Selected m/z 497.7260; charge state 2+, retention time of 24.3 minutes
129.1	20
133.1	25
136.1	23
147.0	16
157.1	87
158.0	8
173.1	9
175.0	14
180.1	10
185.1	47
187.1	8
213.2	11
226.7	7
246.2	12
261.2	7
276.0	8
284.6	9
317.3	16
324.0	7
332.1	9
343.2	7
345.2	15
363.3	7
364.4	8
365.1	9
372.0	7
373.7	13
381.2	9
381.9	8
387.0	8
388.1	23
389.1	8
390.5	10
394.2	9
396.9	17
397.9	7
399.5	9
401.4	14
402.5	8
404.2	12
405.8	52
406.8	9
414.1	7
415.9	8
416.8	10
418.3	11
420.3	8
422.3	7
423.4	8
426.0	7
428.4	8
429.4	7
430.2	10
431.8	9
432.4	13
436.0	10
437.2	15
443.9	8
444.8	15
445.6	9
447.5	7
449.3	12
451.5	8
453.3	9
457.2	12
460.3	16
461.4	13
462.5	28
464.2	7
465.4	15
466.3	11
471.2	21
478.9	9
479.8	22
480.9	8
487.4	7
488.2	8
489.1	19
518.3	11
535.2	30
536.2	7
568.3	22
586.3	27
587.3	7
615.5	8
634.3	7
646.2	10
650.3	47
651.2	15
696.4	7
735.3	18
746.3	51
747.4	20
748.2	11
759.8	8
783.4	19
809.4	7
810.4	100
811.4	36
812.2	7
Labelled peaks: 157.1 -> a2 | 175.0 -> y1 | 185.1 -> b2 | 246.2 -> y2 | 317.3 -> y3 or a3 | 345.2 -> b3 | 405.8 -> y7^2 | 518.3 -> y5-NH3 | 535.2 -> y5 | 536.2 -> y5 M+1 | 650.3 -> y6 | 651.2 -> y6 M+1 | 810.4 -> y7 | 811.4 -> y7 M+1
ID: ALC(+57.02)DM(+15.99)AAAR - near certain, 99%
Monoisotopic mass: 993.4372 Da | Precursor error: +0.3 ppm | Matched intensity: 33% | Bond coverage: 5 of 8 | Observed mass: 993.437 Da

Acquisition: Cleavage enzyme: trypsin. Peptides were fragmented with HCD and the spectra were recorded on Orbitrap Fusion. Fragments were measured at unit resolution, so match them within 0.5 m/z.